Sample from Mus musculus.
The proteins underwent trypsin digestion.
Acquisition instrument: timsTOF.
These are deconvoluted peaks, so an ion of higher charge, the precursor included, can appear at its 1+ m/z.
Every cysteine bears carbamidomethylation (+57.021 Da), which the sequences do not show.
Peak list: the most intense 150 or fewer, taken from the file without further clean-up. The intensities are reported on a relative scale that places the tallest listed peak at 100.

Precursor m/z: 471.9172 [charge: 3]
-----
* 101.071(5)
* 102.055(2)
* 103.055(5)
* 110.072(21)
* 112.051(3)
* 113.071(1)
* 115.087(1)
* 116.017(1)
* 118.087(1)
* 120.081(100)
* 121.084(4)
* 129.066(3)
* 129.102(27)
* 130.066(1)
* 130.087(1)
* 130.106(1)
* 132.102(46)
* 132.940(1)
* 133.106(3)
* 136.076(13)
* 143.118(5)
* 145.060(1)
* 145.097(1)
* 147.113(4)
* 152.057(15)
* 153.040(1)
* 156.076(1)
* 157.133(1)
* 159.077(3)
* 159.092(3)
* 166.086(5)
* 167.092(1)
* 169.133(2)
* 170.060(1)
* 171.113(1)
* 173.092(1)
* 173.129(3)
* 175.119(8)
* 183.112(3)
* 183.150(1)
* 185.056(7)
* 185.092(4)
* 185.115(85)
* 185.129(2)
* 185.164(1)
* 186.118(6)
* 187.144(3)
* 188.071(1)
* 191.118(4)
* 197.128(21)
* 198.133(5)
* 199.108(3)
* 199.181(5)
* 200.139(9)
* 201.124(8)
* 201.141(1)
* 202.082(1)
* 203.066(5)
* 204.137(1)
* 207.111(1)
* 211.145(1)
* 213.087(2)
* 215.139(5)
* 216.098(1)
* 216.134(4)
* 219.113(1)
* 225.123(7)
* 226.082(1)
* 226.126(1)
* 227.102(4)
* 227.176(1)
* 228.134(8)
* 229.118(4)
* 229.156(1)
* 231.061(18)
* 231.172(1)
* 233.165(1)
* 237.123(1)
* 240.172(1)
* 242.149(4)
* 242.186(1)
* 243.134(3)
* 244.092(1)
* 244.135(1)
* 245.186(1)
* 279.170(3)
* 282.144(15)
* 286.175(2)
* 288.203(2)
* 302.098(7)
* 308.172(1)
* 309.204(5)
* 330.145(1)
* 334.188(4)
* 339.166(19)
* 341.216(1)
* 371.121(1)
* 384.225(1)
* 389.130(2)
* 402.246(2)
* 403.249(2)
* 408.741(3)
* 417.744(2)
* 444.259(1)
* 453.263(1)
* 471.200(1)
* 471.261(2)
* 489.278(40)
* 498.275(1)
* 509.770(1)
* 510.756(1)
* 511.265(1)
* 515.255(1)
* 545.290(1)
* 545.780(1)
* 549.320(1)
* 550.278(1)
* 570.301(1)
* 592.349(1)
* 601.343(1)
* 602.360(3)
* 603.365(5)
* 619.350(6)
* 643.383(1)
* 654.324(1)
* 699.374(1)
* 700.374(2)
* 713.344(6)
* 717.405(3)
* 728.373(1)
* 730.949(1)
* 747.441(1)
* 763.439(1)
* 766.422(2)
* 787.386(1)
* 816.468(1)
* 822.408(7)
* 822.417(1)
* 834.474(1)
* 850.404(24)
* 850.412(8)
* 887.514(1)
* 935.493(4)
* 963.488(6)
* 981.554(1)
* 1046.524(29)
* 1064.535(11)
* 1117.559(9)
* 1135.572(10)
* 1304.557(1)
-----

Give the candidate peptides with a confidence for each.
DDASKPVHLTAFL, probability 0.99

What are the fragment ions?
m/z 110.072: immonium H
m/z 120.081: immonium F
m/z 121.084: immonium F M+1
m/z 132.102: y1+
m/z 133.106: y1+ M+1
m/z 203.066: a2+
m/z 231.061: b2+
m/z 279.170: y2+
m/z 286.175: int LTA
m/z 302.098: b3+
m/z 334.188: int PVH
m/z 371.121: b4-H2O+
m/z 384.225: int ASKP
m/z 389.130: b4+
m/z 592.349: y11++
m/z 713.344: b7+
m/z 822.408: a8+
m/z 850.404: b8+
m/z 935.493: a9+
m/z 963.488: b9+
m/z 1046.524: b10-H2O+
m/z 1064.535: b10+
m/z 1117.559: b11-H2O+
m/z 1135.572: b11+

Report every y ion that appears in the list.
y1, y2 and y11.

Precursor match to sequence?
The expected m/z is 471.9173, making the error -0.1 ppm.